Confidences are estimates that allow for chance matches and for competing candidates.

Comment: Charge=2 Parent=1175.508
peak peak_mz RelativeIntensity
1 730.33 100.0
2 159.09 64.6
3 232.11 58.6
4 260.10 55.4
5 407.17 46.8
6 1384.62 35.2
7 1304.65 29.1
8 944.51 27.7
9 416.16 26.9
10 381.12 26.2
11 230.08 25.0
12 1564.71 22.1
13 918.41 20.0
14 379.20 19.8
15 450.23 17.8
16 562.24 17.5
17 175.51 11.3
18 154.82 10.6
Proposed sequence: C(cam)VFC(cam)GYC(cam)VEAC(cam)PVNALAMTK [0.90]
Mods: carbamidomethylation on C1, carbamidomethylation on C4, carbamidomethylation on C7 and carbamidomethylation on C11; Explained intensity: 46%; Measured neutral mass: 2349.001 Da
Annotation:
a2 232.11
b2 260.10
y3 379.20
int C(cam)GY 381.12
b3 407.17
y4 450.23
y9 944.51
y12 1304.65

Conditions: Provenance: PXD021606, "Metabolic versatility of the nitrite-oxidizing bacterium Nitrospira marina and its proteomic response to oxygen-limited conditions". The biological material was derived from Nitrospira marina Nb-295. The enzyme used for digestion was trypsin. The peptides were measured on Q Exactive.